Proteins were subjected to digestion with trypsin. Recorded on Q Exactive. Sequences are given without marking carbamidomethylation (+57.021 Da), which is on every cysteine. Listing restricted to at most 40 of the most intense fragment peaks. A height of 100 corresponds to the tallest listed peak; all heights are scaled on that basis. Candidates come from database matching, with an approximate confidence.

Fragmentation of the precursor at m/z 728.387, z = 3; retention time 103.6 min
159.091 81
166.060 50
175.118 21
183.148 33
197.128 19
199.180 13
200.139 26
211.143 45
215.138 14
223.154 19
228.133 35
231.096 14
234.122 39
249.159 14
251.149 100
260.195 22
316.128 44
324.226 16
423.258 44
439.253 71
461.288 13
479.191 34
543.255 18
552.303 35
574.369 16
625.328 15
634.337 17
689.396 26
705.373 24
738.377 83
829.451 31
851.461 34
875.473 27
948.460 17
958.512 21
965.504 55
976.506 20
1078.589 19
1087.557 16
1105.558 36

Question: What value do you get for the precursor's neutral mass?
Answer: Using (m/z − 1.00728) × 3, the mass is 2182.139 Da.

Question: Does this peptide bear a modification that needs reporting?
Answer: No.

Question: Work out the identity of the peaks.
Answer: 251.149 [b2], 738.377 [y5], 159.091 [Imm-W], 439.253 [internal PLLD], 965.504 [y7], 211.143 [internal PL], 423.258 [y3], 316.128 [internal WE], 1105.558 [b9], 552.303 [y4], 228.133 [internal IN], 851.461 [y6], 479.191 [internal WEY], 183.148 [internal PL-CO], 875.473 [b7], 689.396 [b6], 200.139 [internal IN-CO], 260.195 [y2], 958.512 [b8-H2O], 1078.589 [y8], 223.154 [a2], 543.255 [internal NIWE], 574.369 [b5], 1087.557 [b9-H2O], 324.226 [internal PLL], 625.328 [internal PLLDW], 231.096 [internal TE], 461.288 [b4]

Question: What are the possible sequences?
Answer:
  IHPLLDWTEINIWEYIK | high